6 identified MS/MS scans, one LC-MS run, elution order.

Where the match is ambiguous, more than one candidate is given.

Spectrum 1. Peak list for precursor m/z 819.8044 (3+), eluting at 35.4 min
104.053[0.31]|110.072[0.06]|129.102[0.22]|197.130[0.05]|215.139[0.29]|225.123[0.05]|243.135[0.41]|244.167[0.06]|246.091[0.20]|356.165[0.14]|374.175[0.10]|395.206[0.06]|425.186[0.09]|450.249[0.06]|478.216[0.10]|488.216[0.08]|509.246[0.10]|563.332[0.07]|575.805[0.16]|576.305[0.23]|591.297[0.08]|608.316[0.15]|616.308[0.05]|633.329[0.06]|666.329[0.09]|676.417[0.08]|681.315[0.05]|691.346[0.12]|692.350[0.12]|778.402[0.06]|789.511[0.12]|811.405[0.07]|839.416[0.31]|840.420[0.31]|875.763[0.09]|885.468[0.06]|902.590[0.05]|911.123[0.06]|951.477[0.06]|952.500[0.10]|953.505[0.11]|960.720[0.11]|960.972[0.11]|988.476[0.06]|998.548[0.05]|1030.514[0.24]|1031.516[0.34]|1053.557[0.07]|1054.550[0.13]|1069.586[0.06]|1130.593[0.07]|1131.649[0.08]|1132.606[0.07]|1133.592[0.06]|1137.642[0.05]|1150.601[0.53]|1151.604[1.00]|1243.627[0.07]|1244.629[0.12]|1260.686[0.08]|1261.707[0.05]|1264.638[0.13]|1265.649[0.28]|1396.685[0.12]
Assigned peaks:
y4: 450.249
y5 +I: 563.332
y6 +L: 676.417
y7 +L: 789.511
y8 +I: 902.590
y10 +ND: 1131.649
y11 +E: 1260.686
b9: 885.468
b10 +L: 998.548
b11 +A: 1069.586
b15++: 778.402
Matches:
1. SPSTDKGVILAKENDILLIGFAR	90%
Chemical formula: C110H185N29O34 | Matched intensity: 9% | Bonds covered: 10 of 22 | Source protein: TonB-dependent receptor protein:Formate dehydrogenase, subunit FdhD (MMP1233, Q6LXW3)

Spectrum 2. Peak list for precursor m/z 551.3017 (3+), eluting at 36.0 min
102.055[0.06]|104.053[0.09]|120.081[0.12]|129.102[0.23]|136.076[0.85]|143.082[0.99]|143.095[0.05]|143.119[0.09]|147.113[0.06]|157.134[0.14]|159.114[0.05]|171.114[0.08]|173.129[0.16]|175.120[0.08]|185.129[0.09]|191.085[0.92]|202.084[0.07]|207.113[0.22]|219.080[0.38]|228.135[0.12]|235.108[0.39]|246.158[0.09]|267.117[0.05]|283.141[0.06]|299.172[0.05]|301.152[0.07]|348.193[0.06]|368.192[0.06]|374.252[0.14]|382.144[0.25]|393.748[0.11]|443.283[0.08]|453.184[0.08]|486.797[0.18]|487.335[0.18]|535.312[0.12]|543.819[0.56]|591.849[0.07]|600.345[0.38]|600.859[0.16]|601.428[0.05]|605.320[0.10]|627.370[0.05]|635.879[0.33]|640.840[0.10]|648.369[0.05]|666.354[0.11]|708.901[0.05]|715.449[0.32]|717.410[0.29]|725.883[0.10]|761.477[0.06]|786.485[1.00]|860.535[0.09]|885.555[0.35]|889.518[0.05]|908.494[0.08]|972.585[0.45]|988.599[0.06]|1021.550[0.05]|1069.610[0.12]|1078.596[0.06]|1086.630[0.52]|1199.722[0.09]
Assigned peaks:
y1 +R: 175.120
y2 +A: 246.158
y3 +K: 374.252
y4 +L: 487.335
y6 +DI: 715.449
y7 +A: 786.485
y7++: 393.748
y8 +V: 885.555
y8++: 443.283
y9 +S: 972.585
y9++: 486.797
y10 +N: 1086.630
y10++: 543.819
y11 +I: 1199.722
y12++ +A: 635.879
y13++ +Y: 717.410
b2 +SM: 219.080
b3 +Y: 382.144
b4 +A: 453.184
y10-NH3: 1069.610
y10-NH3++: 535.312
y11-NH3++: 591.849
y12-NH3++: 627.370
y13-NH3++: 708.901
a2: 191.085
internal VA-CO: 143.119
internal AI-CO: 157.134
internal VA: 171.114
internal AI: 185.129
internal NS: 202.084
internal YA-CO: 207.113
internal IN: 228.135
internal YA: 235.108
internal NSV-H2O: 283.141
internal AIN: 299.172
internal NSV: 301.152
internal YAI: 348.193
immonium M: 104.053
immonium Y: 136.076
Matches:
1. SMYAINSVADILKAR	99%
Chemical formula: C72H122N20O22S | Matched intensity: 73% | Bonds covered: 12 of 14 | Source protein: Glyceraldehyde-3-phosphate dehydrogenase (gap, Q6M0E6)

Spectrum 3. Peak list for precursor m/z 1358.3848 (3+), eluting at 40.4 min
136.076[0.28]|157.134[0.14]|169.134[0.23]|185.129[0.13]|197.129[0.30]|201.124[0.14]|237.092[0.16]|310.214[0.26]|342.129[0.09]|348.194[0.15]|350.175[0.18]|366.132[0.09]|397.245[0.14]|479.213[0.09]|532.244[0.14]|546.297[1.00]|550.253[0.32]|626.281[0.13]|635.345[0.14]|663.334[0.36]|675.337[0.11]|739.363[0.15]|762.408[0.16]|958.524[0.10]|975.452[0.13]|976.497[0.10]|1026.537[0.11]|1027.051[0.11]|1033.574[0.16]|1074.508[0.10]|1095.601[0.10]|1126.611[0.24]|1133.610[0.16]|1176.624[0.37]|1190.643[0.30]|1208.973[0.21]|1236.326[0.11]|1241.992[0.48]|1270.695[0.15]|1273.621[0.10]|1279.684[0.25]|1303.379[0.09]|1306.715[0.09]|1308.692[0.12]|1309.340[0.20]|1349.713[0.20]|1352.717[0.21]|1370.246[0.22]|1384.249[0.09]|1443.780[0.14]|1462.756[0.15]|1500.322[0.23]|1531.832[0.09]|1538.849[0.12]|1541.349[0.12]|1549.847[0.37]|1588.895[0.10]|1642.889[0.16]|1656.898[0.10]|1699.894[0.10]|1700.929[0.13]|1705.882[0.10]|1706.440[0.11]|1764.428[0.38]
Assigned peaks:
y2 +SM: 237.092
y3 +I: 350.175
y5 +PV: 546.297
y6 +E: 675.337
y9 +GQD: 975.452
y10 +V: 1074.508
y30++: 1705.882
b2 +AL: 185.129
b3 +Y: 348.194
b5 +SD: 550.253
b6 +I: 663.334
b7 +V: 762.408
b13: 1462.756
b18++: 1026.537
b20++ +TV: 1126.611
b21++ +K: 1190.643
b24++ +PYV: 1370.246
b25++ +F: 1443.780
b26++ +I: 1500.322
b27++ +V: 1549.847
b30++ +GQD: 1699.894
b31++ +E: 1764.428
b5-H2O: 532.244
b9-H2O: 958.524
b27-NH3++: 1541.349
a2: 157.134
a6: 635.345
prec-NH3+++: 1352.717
internal PV-CO: 169.134
internal PV: 197.129
internal VT: 201.124
internal PVI: 310.214
internal DEP: 342.129
internal YSD: 366.132
internal PVIS: 397.245
internal LYSD: 479.213
immonium Y: 136.076
Matches:
1. ALYSDIVTLENKDGEKFKTVKPYVFIVGQDEPVISM	90%
Chemical formula: C187H294N42O57S | Matched intensity: 64% | Bonds covered: 17 of 35 | Source protein: Small ribosomal subunit protein eS4 (rps4e, P62428)

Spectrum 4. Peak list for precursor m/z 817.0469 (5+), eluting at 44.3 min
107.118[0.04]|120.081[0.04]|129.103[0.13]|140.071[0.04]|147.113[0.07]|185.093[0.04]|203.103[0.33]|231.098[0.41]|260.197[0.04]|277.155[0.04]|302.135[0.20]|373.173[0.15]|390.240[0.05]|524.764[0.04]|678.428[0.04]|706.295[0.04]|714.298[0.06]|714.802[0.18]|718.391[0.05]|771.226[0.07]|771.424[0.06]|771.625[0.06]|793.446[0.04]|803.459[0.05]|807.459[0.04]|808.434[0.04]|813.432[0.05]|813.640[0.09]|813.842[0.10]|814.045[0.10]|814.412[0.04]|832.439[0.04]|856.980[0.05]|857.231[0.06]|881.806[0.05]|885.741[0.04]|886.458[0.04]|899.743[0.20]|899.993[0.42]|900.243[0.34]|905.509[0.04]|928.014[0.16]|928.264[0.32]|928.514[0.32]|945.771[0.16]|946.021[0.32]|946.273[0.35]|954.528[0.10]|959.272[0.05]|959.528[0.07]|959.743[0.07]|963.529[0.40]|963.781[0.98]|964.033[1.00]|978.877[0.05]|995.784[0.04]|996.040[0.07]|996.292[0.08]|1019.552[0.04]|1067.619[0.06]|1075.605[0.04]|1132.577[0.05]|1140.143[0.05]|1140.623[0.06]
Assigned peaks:
y1 +K: 147.113
y2 +I: 260.197
y6: 678.428
y7 +E: 807.459
y8 +F: 954.528
y9 +I: 1067.619
y15++: 905.509
y18++ +INL: 1075.605
y19++ +E: 1140.143
y25+++: 978.877
b2 +TE: 231.098
b3 +A: 302.135
b4 +A: 373.173
b8: 814.412
b10++ +PH: 524.764
b24+++: 881.806
y1-H2O: 129.103
y3-NH3: 390.240
a2: 203.103
prec-H2O^5: 813.432
prec-NH3^5: 813.640
immonium F: 120.081
prec-NH3^5 isotope: 813.842
prec-NH3^5 2nd isotope: 814.045
Matches:
1. TEAAIGDRPHVFVSGHKEINLEELKDKIFETLGFIK	90%
Chemical formula: C186H294N48O55 | Matched intensity: 26% | Bonds covered: 16 of 35 | Source protein: GTP1/OBG family:ATP/GTP-binding site motif A (P-loop):TGS domain:Small GTP-binding protein domain (MMP1443, Q6LXA9)

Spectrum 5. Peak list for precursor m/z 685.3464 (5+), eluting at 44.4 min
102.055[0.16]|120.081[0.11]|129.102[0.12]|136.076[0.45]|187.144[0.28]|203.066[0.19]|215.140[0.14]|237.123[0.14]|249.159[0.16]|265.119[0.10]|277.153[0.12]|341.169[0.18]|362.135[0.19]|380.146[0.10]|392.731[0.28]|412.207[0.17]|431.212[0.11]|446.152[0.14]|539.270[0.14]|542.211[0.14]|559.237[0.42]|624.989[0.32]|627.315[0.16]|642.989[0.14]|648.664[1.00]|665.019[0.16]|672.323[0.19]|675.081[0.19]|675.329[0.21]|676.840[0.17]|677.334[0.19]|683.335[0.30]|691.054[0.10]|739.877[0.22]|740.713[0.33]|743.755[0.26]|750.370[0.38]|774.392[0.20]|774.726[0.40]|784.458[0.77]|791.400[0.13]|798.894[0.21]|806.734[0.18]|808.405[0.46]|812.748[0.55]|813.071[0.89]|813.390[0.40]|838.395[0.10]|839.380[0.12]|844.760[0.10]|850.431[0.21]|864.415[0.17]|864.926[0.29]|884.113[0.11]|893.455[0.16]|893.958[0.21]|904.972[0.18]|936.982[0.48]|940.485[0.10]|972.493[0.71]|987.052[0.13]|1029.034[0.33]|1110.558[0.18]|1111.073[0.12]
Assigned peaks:
y11++: 683.335
y12++ +I: 739.877
y13++ +H: 808.405
y13+++: 539.270
y15++ +GI: 893.455
y16++ +S: 936.982
y16+++: 624.989
y17++ +A: 972.493
y17+++: 648.664
y18++ +L: 1029.034
y19++ +Y: 1110.558
y19+++: 740.713
y20+++ +T: 774.392
y21+++ +D: 812.748
y22+++ +L: 850.431
y23+++ +T: 884.113
b2 +SD: 203.066
b4 +EN: 446.152
b5 +L: 559.237
b6 +L: 672.323
y16-CH4SO++: 904.972
b5-NH3: 542.211
internal LT-CO: 187.144
internal LT: 215.140
internal TY-CO: 237.123
internal YL-CO: 249.159
internal TY: 265.119
internal YL: 277.153
internal DTY-H2O: 362.135
internal DTY: 380.146
internal TTLD: 431.212
immonium E: 102.055
immonium Y: 136.076
y20+++ isotope: 774.726
y15++ isotope: 893.958
Matches:
1. SDENLLTTLDTYLASGIHIGTQQKTEDM[Oxidation]RR	99%
Chemical formula: C143H236N42O53S | Matched intensity: 59% | Bonds covered: 16 of 29 | Source protein: Small ribosomal subunit protein uS2 (rps2, Q6LZG2)

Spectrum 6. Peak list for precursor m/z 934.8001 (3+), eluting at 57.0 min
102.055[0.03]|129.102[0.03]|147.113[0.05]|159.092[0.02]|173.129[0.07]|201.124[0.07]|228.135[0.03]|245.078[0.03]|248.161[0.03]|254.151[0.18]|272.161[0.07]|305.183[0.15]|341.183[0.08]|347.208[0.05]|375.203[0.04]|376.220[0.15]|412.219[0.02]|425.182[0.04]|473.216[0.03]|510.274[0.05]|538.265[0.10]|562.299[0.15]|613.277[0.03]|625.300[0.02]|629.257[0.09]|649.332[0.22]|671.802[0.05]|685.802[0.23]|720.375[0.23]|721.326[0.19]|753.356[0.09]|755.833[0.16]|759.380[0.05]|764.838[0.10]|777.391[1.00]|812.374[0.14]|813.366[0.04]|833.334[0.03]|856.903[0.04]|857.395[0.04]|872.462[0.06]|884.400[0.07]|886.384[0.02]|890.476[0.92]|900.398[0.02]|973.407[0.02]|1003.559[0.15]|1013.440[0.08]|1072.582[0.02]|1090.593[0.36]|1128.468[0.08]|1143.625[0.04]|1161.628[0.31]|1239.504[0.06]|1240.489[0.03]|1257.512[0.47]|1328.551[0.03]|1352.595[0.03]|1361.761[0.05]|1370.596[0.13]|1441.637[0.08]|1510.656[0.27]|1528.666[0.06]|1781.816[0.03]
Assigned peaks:
y1 +K: 147.113
y2 +T: 248.161
y3 +G: 305.183
y4 +A: 376.220
y5 +W: 562.299
y6 +S: 649.332
y7 +A: 720.375
y8 +G: 777.391
y9 +I: 890.476
y10 +I: 1003.559
y11 +S: 1090.593
y12 +A: 1161.628
b3 +IGG: 228.135
b4 +F: 375.203
b5 +Y: 538.265
b6 +S: 625.300
b7 +Q: 753.356
b8 +M: 884.400
b9 +E: 1013.440
b10 +D: 1128.468
b11 +E: 1257.512
b12 +I: 1370.596
b13 +A: 1441.637
b14 +S: 1528.666
y1-H2O: 129.102
y8-H2O: 759.380
y9-H2O: 872.462
y11-H2O: 1072.582
y12-H2O: 1143.625
b11-H2O: 1239.504
b11-NH3: 1240.489
b12-H2O: 1352.595
b14-H2O: 1510.656
b17-H2O: 1781.816
a4: 347.208
a5: 510.274
internal SI-CO: 173.129
internal SI: 201.124
internal ED: 245.078
internal IAS-H2O: 254.151
internal IAS: 272.161
internal GGFY: 425.182
immonium E: 102.055
immonium W: 159.092
Matches:
1. IGGFYSQMEDEIASIASIIGASWAGTK	99%
Chemical formula: C125H192N30O41S | Matched intensity: 81% | Bonds covered: 24 of 26 | Source protein: 2-oxoglutarate synthase subunit KorA (korA, Q6M1B3)

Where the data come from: Species in the dataset: Nitratidesulfovibrio vulgaris str. Hildenborough and Methanococcus maripaludis S2. Sample conditions: treatment: monoculture; material: whole cells; medium: CCMA medium, anaerobic, 37 °C; time: stationary phase. Protein cleavage by trypsin. Instrument: Orbitrap Exploris 480, HCD.